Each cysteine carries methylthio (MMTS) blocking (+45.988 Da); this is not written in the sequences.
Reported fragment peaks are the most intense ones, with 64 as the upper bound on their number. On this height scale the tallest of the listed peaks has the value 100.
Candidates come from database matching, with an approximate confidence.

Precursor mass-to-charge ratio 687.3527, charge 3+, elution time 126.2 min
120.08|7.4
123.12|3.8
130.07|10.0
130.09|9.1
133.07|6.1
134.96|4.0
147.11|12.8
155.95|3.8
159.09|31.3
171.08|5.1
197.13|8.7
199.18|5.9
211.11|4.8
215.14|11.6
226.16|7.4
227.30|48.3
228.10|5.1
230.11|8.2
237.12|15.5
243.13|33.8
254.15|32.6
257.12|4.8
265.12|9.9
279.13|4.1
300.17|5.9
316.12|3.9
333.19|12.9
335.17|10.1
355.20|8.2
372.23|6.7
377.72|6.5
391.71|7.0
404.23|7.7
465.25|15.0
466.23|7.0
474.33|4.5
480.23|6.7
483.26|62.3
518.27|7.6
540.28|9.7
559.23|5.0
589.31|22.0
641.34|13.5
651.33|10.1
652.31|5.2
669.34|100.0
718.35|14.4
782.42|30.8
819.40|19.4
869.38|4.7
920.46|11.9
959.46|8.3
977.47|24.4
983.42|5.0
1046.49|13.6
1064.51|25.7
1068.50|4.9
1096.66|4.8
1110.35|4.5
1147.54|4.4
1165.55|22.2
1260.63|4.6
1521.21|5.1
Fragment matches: y1 147.11, y2 333.19, y3 404.23, y4 518.27, y5 589.31, y6 718.35, y7 819.40, y8 920.46, y9 977.47, y10 1064.51, y11 1165.55, b2 254.15, b3 355.20, b4 483.26, b5 669.34, b6 782.42, y1-NH3 130.09, y9-H2O 959.46, y9-H2O++ 480.23, y10-H2O 1046.49, y11-H2O 1147.54, y12-H2O 1260.63, b2-NH3 237.12, b4-H2O 465.25, b4-NH3 466.23, b5-H2O 651.33, b5-NH3 652.31, a2 226.16, a5 641.34, int LT-H2O 197.13, int LT 215.14, int TQ 230.11, int ANA 257.12, int WL 300.17, imm W 159.09
Candidate sequences:
1. (+26.02)-INTQWLLTSGTTEANAWK | strong
Precursor error: -0.6 ppm | Matched intensity: 72% | Bond coverage: 16 of 17 | From protein: Streptavidin (P22629) | Location: 128-145 | Measured neutral mass: 2059.036 Da | Residues whose order the peaks leave open: I1-N2

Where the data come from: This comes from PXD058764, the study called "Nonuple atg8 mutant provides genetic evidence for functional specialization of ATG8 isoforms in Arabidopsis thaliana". Organism of origin: Arabidopsis thaliana. Sample details: strain: Col-0; material: seedlings, 7-day-old; extract: streptavidin pull-down of biotinylated proteins, on-bead trypsin digest. Protease: trypsin. The mass spectrometer used was Orbitrap Exploris 480, with HCD as the fragmentation method.